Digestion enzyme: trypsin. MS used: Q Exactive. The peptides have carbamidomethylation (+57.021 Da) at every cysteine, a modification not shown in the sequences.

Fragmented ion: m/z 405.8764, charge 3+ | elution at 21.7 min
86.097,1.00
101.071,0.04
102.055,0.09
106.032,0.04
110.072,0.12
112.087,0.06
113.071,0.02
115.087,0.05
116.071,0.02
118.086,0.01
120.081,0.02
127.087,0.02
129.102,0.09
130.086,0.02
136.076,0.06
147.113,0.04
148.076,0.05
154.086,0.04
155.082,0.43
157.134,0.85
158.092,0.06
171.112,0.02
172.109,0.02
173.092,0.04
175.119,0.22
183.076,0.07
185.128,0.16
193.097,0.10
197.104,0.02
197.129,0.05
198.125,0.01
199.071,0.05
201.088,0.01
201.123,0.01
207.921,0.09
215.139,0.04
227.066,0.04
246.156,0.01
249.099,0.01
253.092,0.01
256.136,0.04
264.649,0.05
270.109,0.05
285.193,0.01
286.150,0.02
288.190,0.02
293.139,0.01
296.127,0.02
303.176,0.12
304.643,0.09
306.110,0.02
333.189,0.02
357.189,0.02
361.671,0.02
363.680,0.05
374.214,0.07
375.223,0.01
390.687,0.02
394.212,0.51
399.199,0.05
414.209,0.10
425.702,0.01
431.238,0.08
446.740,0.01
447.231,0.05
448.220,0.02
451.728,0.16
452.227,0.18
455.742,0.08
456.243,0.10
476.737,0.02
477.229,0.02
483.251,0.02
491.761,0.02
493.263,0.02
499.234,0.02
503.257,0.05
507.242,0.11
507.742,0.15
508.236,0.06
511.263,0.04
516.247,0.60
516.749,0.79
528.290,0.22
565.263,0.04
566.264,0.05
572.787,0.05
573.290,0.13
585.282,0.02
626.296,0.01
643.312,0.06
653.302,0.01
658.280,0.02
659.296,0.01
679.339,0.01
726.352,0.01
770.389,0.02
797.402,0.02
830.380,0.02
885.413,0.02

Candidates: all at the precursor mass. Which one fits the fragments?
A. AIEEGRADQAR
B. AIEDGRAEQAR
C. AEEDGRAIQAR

AIEDGRAEQAR, candidate B.

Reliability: 0.90
Fragment matches: L/I immonium 86.10; Q immonium 101.07; E immonium 102.06; R-NH3 immonium 112.09; a2 157.13; y1-NH3 158.09; int AE-CO 173.09; y1 175.12; int AE-H2O 183.08; b2 185.13; int AE 201.09; y2 246.16; int RAE 357.19; y3 374.21; y7^2+ 394.21; int GRAE 414.21; y8^2+ 451.73; y8^2+ M+1 452.23; y4 503.26; y9-H2O^2+ 507.24; y9^2+ 516.25; y10^2+ 572.79; y7-NH3 770.39; y8-NH3 885.41